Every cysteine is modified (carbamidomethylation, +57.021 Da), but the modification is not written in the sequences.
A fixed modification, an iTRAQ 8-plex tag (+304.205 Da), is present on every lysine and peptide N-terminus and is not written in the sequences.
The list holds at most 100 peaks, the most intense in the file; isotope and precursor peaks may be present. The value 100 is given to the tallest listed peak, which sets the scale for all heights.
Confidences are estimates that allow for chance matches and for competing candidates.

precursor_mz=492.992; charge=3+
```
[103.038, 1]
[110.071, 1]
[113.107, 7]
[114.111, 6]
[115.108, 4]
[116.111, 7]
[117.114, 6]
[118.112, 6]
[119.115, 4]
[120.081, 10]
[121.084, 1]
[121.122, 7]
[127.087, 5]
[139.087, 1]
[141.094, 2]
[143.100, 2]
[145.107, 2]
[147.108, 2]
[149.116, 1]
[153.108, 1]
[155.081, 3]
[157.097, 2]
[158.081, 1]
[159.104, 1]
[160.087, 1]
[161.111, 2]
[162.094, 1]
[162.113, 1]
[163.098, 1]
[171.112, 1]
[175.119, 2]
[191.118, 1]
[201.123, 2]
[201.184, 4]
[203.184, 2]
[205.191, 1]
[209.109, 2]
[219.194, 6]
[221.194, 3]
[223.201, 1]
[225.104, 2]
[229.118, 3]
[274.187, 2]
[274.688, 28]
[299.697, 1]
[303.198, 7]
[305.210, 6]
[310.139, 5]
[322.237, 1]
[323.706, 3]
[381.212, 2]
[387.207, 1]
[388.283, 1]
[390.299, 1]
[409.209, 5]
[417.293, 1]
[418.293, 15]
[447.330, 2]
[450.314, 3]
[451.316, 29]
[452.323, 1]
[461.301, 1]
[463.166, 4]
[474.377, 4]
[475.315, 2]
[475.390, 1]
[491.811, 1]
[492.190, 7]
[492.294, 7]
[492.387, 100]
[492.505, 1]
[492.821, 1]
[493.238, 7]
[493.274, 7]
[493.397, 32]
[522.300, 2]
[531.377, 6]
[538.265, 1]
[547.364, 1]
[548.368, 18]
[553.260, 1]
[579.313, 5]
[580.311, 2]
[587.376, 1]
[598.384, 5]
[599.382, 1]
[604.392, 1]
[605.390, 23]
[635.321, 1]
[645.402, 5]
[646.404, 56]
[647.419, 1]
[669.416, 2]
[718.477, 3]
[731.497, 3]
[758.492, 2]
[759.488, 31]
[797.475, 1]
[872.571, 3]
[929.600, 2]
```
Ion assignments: 646.404 [b3] | 759.488 [b4] | 451.316 [y1] | 274.688 [y2²⁺] | 605.390 [y3] | 548.368 [y2] | 418.293 [b1] | 303.198 [y3²⁺] | 113.107 [tag reporter] | 116.111 [tag reporter] | 121.122 [tag reporter] | 117.114 [tag reporter] | 114.111 [tag reporter] | 118.112 [tag reporter] | 531.377 [b2] | 305.210 [whole tag] | 127.087 [internal-GP-CO] | 119.115 [tag reporter] | 115.108 [tag reporter] | 872.571 [b5] | 229.118 [internal-ID] | 731.497 [a4] | 718.477 [y4] | 155.081 [internal-GP] | 929.600 [b6] | 201.123 [internal-ID-CO] | 587.376 [y3-H2O] | 390.299 [a1] | 452.323 [y1 13C] | 171.112 [internal-LG]
Proposed sequence: LIDLLGPK
Certainty: firm
Mods: only the fixed ones | Molecular formula: C55[13C]14H121N15[15N]2O17 | Calculated mass: 1475.9537 Da | Cleavages seen: 7 of 7 | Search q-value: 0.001 | Organism: Phaeodactylum tricornutum | Measured neutral mass: 1475.954 Da | Order not shown by the fragments: none

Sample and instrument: Biological source: Phaeodactylum tricornutum. Recorded for this sample: material: cells. Proteins were cut into peptides with trypsin. Which instrument? LTQ Orbitrap Velos.